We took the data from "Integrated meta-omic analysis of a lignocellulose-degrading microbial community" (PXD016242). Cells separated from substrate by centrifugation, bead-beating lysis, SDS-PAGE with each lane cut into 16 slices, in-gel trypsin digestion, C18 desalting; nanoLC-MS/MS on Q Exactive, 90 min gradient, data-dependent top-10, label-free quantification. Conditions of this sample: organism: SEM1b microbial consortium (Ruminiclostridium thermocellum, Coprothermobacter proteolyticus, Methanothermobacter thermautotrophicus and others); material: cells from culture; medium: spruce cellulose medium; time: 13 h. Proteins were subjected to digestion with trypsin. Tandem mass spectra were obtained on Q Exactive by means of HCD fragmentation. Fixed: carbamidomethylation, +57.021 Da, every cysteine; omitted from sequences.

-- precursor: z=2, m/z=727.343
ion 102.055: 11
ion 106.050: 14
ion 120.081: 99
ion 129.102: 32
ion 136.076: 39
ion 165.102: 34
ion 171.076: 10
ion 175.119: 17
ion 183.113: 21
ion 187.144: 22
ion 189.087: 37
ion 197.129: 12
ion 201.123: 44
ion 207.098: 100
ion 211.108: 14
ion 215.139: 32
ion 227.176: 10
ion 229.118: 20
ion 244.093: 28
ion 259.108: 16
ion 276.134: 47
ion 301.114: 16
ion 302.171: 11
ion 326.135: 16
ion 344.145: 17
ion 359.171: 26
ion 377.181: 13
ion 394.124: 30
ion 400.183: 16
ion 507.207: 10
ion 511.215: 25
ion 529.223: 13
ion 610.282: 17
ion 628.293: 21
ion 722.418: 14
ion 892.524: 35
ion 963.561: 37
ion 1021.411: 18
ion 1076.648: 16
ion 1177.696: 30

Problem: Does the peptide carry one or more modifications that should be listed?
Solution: No modifications to list.

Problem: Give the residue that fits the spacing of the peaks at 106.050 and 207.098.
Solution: Subtraction gives 101.048, which matches the residue mass of threonine (T) (101.048).

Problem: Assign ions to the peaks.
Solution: 102.055 a1, 106.050 y1, 136.076 immonium Y, 187.144 int LT-28, 189.087 y2-18, 197.129 int LT-18, 201.123 a2, 207.098 y2, 211.108 b2-18, 215.139 int LT, 227.176 int LL, 229.118 b2, 244.093 int DQ, 301.114 int DQG, 302.171 y3-18, 326.135 b3-18, 344.145 b3, 394.124 int YDD, 400.183 int VDQG, 507.207 int YDDL, 511.215 b5-18, 529.223 b5, 610.282 b6-18, 628.293 b6, 1021.411 b9

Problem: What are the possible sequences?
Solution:
1. EVDQGVYDDLLTS	near certain
Another precursor seems to contribute: FQTIAGISYALLR (2+), giving 175.119 y1, 276.134 b2, 377.181 b3, 722.418 y6, 892.524 y8, 963.561 y9, 1076.648 y10, 1177.696 y11